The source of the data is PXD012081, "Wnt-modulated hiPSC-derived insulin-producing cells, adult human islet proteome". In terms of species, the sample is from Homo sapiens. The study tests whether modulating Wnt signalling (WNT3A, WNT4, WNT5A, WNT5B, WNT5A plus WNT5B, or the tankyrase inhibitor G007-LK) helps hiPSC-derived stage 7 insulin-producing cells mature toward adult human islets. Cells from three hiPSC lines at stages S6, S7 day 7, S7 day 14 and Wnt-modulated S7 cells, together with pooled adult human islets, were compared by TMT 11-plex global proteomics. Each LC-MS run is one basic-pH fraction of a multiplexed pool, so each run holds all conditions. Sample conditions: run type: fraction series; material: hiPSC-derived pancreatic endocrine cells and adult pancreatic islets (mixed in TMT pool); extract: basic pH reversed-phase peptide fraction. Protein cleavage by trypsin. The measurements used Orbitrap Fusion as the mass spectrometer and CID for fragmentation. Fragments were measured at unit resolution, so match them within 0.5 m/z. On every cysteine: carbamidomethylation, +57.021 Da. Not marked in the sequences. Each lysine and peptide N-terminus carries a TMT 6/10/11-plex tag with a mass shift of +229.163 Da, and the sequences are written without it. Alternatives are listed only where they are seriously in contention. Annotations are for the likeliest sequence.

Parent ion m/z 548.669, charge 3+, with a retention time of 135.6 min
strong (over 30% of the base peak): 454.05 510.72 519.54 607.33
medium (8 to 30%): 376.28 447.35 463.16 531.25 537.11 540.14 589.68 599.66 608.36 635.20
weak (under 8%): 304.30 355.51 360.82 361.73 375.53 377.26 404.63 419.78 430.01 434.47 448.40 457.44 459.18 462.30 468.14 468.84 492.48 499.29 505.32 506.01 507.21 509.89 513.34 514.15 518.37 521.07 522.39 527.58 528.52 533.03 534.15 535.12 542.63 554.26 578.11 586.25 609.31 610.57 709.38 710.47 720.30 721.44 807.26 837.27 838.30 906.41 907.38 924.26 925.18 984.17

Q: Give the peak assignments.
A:
376.28,y_1
447.35,y_2
607.33,y_3
610.57,b_4
709.38,b_5
463.16,b_7^2
519.54,b_8^2
599.66,b_9^2
635.20,b_10^2
454.05,b_7-18^2
510.72,b_8-18^2
377.26,y_1 13C
448.40,y_2 13C
608.36,y_3 13C
710.47,b_5 13C

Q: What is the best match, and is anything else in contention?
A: VAPLVQSLCAK [99%]

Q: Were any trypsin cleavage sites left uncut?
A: It has none.